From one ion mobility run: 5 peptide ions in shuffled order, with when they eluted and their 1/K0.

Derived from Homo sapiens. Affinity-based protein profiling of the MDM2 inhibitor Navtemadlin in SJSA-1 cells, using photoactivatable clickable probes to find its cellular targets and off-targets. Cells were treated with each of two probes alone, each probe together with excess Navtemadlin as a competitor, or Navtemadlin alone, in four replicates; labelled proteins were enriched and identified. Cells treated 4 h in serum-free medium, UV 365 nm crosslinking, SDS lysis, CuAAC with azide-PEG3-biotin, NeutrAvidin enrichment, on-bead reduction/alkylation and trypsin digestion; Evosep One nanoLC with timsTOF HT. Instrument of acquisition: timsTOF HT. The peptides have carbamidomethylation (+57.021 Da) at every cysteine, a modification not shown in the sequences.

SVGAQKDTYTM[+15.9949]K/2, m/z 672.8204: 2.9 min, 1/K0 0.975
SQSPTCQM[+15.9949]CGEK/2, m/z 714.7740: 2.2 min, 1/K0 0.956
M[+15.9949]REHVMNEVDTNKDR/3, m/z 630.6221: 3.8 min, 1/K0 0.881
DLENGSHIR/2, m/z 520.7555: 4.1 min, 1/K0 0.895
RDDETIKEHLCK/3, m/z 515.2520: 4.5 min, 1/K0 0.865